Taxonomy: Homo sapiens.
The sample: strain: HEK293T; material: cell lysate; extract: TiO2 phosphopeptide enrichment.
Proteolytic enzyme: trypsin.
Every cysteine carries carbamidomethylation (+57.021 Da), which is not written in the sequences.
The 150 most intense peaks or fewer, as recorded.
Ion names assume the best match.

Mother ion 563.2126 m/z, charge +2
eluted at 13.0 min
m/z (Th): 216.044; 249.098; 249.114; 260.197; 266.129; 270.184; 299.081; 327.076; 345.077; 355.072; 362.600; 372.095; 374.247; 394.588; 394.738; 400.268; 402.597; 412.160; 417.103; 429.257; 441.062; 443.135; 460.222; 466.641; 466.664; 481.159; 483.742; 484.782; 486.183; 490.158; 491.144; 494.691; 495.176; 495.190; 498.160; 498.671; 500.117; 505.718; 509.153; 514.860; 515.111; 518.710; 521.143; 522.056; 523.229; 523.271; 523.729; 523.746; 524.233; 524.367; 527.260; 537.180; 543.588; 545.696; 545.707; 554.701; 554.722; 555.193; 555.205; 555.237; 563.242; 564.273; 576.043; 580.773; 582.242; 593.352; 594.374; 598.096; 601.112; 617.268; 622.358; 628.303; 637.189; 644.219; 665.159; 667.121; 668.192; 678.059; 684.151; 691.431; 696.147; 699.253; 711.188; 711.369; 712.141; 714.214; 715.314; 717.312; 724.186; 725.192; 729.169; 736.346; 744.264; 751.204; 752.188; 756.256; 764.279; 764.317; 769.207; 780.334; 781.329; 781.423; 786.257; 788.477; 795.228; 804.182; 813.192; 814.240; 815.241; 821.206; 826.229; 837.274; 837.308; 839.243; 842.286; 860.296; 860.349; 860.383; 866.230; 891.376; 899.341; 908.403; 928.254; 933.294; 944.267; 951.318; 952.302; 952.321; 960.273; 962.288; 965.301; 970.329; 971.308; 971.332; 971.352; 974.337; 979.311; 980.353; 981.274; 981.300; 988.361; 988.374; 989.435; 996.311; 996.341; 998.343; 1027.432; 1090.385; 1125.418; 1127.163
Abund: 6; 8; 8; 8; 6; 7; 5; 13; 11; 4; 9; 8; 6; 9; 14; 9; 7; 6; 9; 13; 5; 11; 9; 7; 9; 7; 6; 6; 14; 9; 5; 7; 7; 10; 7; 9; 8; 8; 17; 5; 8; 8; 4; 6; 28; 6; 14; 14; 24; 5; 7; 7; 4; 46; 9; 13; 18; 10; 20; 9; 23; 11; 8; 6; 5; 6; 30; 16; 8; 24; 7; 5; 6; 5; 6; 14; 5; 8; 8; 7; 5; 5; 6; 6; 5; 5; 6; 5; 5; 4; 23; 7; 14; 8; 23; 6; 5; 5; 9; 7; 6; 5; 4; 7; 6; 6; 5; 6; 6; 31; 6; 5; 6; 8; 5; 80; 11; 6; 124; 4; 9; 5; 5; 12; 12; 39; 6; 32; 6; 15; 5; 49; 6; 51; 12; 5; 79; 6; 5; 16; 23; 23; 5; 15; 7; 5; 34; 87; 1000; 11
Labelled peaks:
260.197	y2
374.247	y3
617.268	y4
860.296	y5
988.361	y6
494.691	y6^2
266.129	b2
509.153	b3
752.188	b4
866.230	b5
979.311	b6
490.158	b6^2
971.332	y6-17
249.098	b2-17
491.144	b3-18
962.288	b6-17
481.159	a3
724.186	a4
951.318	a6
554.701	parent-17^2
1125.418	parent
601.112	int. Y(+79.97)Y(+79.97)N
729.169	int. QY(+79.97)Y(+79.97)N
216.044	Y(ph) immonium
725.192	a4 isotope
952.321	a6 isotope
First choice: HQY(+79.97)Y(+79.97)NLK 0.99
Mods: phosphorylation on Y3 and phosphorylation on Y4; Chemical formula: C45H66N12O18P2; Error: +1.2 ppm; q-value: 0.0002; Protein match: General transcription factor IIF subunit 2 (GTF2F2, P13984); Location: 194-200; Species: Homo sapiens; Neutral mass: 1124.411 Da